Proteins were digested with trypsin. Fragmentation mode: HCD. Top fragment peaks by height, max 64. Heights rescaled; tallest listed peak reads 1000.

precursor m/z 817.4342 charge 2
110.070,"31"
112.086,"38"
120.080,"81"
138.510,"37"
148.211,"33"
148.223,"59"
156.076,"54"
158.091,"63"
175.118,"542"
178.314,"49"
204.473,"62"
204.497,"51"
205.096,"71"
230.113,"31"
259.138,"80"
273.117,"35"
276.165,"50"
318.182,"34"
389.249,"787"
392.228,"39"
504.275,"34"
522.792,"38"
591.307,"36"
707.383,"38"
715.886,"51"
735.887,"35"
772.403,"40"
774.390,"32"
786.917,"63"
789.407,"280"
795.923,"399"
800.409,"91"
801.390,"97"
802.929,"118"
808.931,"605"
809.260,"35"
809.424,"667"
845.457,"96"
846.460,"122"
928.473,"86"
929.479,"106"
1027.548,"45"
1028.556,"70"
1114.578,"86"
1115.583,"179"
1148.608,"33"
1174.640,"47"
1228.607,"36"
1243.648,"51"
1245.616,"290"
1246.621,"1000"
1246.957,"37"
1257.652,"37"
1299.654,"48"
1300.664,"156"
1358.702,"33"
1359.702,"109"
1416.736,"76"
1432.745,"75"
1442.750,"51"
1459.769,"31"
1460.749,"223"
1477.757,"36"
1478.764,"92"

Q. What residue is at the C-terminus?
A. Arginine (R)

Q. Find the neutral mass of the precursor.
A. Taking the proton mass 1.00728 off the m/z and then multiplying by 2 gives 1632.854 Da.

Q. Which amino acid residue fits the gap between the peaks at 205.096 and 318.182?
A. The step is 113.086; leucine or isoleucine (L/I) has residue mass 113.084 and matches it.

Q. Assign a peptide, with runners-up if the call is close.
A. FGIGQSVRPTSDLTR, confident

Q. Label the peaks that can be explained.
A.
175.118 → y1
276.165 → y2
389.249 → y3
504.275 → y4
591.307 → y5
789.407 → y7
522.792 → y9++
205.096 → b2
318.182 → b3
845.457 → b8
1245.616 → b12
1358.702 → b13
158.091 → y1-NH3
259.138 → y2-NH3
928.473 → y8-NH3
1027.548 → y9-NH3
1114.578 → y10-NH3
1299.654 → y12-NH3
1228.607 → b12-NH3
808.931 → precursor-NH3++
273.117 → int GQS
112.086 → imm R-NH3
120.080 → imm F

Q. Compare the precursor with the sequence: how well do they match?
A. From the calculated m/z, 817.4365, an error of -2.8 ppm follows.

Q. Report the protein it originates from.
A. 60S ribosomal protein L8 (RHTO0S_09e06436g, A0A061B9L5, Rhodotorula toruloides), residues 32 to 46 (shared; other genes: 1).

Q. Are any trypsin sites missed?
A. No.

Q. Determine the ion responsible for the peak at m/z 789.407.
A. mz=789.407; ion=y7; description=the last 7 residues (PTSDLTR), charge 1+